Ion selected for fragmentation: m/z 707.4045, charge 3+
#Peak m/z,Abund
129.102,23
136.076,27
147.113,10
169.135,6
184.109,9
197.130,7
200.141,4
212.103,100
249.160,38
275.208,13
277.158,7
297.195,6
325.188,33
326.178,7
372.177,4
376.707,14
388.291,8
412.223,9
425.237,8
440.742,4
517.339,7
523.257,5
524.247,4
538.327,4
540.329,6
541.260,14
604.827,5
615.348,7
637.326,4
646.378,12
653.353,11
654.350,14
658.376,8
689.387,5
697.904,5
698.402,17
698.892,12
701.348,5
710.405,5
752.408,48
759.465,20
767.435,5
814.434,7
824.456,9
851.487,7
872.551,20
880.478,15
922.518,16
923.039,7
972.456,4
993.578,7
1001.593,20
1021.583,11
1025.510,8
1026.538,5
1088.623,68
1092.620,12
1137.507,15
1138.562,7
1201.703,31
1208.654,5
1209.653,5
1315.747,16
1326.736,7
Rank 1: YIPVEVIDVAGLVPDAHKGK
How sure: 0.90
Modified residues: none
Formula: C98H158N24O28
Theoretical neutral mass: 2119.1677 Da
Precursor mass error: +11.3 ppm
Protein match: GTP1/OBG family:ATP/GTP-binding site motif A (P-loop):TGS domain (MMP1122, Q6LY69)
Protein positions: 71-90
Taxon: Methanococcus maripaludis
Observed mass: 2119.192 Da
Residues whose order the peaks leave open: Y1-I2, P3-V4, E5-V6, I7-V9, G11-L12, P14-D15, A16-G19
What each peak is:
147.113,y1
540.329,y5
752.408,y7
376.707,y7++
851.487,y8
1021.583,y10
1092.620,y11
710.405,y14++
824.456,y16++
922.518,y18++
615.348,y18+++
277.158,b2
129.102,y1-H2O
249.160,a2
538.327,internal PVEVI
653.353,internal PVEVID
136.076,imm. Y
Probable co-eluting peptide: PNISEIIEEIKK (2+, m/z 706.91): b2 212.103, y2 275.208, b3 325.188, y3 388.291, b4 412.223, y4 517.339, b5 541.260, y5 646.378, b6 654.350, y6 759.465, b7 767.435, y7 872.551, y8 1001.593, y9 1088.623, y10 1201.703, y11 1315.747

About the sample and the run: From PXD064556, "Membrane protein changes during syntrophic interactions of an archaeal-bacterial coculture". Species listed for the study: Nitratidesulfovibrio vulgaris str. Hildenborough and Methanococcus maripaludis S2. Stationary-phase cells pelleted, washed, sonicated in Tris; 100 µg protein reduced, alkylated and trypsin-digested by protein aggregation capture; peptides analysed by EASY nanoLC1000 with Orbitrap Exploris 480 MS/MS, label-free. Experimental condition: treatment: monoculture; material: whole cells; medium: CCMA medium, anaerobic, 37 °C; time: stationary phase. The protease used was trypsin. MS2 spectra: HCD, acquired on Orbitrap Exploris 480.